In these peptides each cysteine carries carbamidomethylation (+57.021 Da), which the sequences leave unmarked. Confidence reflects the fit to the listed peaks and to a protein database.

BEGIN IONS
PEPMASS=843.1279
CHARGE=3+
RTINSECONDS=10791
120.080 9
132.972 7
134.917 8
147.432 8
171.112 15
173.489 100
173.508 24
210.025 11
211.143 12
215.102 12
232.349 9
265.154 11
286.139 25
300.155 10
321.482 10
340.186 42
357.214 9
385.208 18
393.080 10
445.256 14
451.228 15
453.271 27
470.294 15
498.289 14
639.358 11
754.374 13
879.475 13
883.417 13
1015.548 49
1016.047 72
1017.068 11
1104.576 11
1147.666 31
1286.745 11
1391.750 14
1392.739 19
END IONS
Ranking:
1) VDLGIPLELWDEPSVEVTFLKK (toss-up, 60%)
2) another sequence or form (toss-up, 40%)
Measured neutral mass: 2526.362 Da
Ions assigned: Imm-F (120.08), b2 (215.10), internal DLG (286.14), internal PLE (340.19), a4 (357.21), b4 (385.21), internal IPLE (453.27), a5 (470.29), b5 (498.29), internal PLELWD (754.37), y17^2 (1015.55), y17^2 iso1 (1016.05), y10 (1147.67), y12 (1391.75)

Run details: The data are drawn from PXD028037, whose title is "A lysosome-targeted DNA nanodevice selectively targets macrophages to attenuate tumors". The specimen is from Mus musculus. Enzyme: trypsin. How were the spectra acquired? On Orbitrap Fusion Lumos, using HCD.